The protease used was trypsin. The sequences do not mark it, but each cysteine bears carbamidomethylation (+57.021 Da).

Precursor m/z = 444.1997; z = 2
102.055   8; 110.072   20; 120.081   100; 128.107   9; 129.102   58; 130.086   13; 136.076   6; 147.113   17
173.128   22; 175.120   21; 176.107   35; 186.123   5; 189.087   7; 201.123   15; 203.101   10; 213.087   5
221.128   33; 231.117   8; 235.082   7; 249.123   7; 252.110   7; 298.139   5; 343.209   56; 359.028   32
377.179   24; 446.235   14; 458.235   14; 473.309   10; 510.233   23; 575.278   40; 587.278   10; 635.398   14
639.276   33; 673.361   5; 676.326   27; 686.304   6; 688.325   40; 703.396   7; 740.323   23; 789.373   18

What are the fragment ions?
175.12 (y1 +R); 510.23 (y4 +SM[+15.9949]T); 639.28 (y5 +E); 740.32 (y6 +T); 249.12 (b2 +FT); 446.24 (y4-64); 575.28 (y5-64); 676.33 (y6-64); 221.13 (a2); 102.06 (immonium E); 120.08 (immonium F)

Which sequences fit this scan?
FTESM[+15.9949]TR (almost certain, 99%)
Probably co-isolated: VTTEDPAR, charge 2, m/z 444.72; its peaks: 201.12 (b2); 343.21 (y3); 458.24 (y4); 587.28 (y5); 688.33 (y6); 789.37 (y7)